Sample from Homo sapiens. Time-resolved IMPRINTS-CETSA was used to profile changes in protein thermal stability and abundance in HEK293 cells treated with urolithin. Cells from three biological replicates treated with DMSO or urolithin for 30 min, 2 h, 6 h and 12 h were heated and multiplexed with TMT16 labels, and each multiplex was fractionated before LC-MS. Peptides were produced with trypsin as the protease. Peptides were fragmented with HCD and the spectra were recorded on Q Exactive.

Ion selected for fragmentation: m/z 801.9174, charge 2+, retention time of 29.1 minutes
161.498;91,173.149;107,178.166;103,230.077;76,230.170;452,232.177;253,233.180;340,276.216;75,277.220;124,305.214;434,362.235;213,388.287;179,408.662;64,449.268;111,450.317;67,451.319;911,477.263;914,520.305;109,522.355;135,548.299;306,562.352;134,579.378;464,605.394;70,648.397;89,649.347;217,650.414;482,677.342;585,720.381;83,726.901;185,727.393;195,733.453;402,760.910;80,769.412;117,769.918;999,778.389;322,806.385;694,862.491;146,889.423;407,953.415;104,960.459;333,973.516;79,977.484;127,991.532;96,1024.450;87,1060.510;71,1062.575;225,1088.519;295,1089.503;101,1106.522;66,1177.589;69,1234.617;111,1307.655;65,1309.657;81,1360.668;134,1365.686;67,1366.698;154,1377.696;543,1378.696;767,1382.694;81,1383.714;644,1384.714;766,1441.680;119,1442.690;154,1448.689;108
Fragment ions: tag ion 305.214, b1+ 362.235, a2+ 449.268, y1+ 451.319, b2+ 477.263, a3+ 520.305, b3+ 548.299, y2-NH3+ 562.352, y2+ 579.378, a4+ 649.347, y3+ 650.414, b4+ 677.342, y4-CH4SO+ 733.453, prec-CH4SO++ 769.918, a5+ 778.389, b5+ 806.385, y5-CH4SO+ 862.491, b6-CH4SO+ 889.423, b6+ 953.415, b7-CH4SO+ 960.459, y6-CH4SO+ 991.532, b7+ 1024.450, y7-CH4SO+ 1062.575, b8-CH4SO+ 1088.519
Proposed sequence: (tmtpro)-GDAEEM(ox)AQK(tmtpro)
Reliability: 0.99
Not ruled out: n/a
PTMs: a TMTpro tag on the N-terminus, oxidation on M6 and a TMTpro tag on K9
Calculated mass: 1601.8216 Da
Explained intensity: 56%
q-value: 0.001
Protein's organism: Homo sapiens
Observed mass: 1601.820 Da
Stretches of unproven order: none